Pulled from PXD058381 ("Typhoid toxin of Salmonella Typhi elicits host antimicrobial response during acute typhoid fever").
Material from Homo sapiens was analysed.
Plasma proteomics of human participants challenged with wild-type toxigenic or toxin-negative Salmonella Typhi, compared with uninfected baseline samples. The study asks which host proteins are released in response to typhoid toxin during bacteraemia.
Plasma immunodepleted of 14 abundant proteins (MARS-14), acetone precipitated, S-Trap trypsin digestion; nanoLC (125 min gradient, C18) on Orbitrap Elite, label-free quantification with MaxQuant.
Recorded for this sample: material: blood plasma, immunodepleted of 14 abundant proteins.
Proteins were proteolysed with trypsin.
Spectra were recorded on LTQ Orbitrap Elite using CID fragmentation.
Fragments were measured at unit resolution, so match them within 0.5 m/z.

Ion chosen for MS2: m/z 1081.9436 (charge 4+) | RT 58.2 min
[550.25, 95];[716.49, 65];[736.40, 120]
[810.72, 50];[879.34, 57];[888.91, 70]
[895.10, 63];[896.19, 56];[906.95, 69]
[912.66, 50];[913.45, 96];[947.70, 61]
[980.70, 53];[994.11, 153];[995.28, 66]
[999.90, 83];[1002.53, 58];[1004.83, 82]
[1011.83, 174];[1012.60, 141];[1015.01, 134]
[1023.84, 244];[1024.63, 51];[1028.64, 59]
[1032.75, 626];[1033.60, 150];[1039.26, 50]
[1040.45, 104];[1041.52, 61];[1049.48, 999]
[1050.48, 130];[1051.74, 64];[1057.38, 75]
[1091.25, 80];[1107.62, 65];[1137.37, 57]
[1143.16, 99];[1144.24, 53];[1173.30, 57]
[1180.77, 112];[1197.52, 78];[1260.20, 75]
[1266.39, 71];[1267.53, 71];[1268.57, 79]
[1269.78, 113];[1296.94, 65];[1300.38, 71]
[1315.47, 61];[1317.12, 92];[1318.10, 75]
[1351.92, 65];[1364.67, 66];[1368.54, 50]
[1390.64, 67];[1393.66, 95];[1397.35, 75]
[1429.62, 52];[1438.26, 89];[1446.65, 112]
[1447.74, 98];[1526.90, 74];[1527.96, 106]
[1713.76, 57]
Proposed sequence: FDPC[+57.0215]QC[+57.0215]APC[+57.0215]PNNGRPTLSGTEC[+57.0215]LC[+57.0215]VC[+57.0215]QSGTYGENC[+57.0215]EK isolated at M+1
Assignment confidence: 0.80
Next best: FDPC[+57.0215]QC[+57.0215]APC[+57.0215]PNN[+0.9840]GRPTLSGTEC[+57.0215]LC[+57.0215]VC[+57.0215]QSGTYGENC[+57.0215]EK, 0.05; another sequence or form, 0.15
Protein: Complement component C6 (C6, P13671); Location: 518-554; Observed mass: 4323.745 Da (M+1 peak)
Peak labels (top candidate):
mz,ion
550.25,y4
736.40,y6
879.34,b7
1040.45,y9-NH3
1041.52,y9-NH3 isotope
1057.38,y9
1180.77,b21++
1397.35,b24++
1446.65,b25++
1526.90,b26++